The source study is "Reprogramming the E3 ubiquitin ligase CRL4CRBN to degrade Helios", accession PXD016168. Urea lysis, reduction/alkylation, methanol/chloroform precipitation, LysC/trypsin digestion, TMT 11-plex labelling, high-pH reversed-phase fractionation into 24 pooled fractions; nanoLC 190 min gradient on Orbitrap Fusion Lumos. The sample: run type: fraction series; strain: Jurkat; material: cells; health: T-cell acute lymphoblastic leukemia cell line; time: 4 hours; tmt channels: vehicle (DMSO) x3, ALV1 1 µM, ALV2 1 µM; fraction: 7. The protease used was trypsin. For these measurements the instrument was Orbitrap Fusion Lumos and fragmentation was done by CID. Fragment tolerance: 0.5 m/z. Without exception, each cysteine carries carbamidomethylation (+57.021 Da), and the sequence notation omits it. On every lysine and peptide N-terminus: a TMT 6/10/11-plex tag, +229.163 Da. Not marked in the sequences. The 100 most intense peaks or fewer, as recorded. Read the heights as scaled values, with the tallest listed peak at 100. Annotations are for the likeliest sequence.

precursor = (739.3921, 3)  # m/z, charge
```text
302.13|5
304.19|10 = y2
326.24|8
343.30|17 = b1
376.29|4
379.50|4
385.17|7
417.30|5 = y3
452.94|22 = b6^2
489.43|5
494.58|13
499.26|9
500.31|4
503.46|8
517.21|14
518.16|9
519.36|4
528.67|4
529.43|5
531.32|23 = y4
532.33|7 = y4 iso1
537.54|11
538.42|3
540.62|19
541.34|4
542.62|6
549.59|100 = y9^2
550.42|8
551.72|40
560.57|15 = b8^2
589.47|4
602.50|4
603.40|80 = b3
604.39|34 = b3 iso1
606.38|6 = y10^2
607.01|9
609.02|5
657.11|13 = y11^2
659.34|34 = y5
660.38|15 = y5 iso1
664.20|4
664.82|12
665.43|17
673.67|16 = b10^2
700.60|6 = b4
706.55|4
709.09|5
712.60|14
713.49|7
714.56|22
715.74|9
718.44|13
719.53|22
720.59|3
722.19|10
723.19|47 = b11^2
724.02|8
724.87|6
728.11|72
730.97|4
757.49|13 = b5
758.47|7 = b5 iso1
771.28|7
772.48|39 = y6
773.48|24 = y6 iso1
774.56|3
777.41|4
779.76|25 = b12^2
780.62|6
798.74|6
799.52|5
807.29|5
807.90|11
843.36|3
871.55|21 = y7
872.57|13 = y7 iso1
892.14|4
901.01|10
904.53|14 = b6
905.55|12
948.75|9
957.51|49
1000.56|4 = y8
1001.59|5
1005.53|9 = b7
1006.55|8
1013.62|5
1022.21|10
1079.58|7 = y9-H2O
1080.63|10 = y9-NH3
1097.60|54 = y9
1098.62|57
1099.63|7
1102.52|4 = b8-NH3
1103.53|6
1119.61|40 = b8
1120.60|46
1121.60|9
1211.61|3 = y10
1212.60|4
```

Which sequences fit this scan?
IPYPGM(ox)TNPEVIQNLER (0.99)

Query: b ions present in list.
b1, b3, b4, b5, b6, b7, b8, b10, b11 and b12.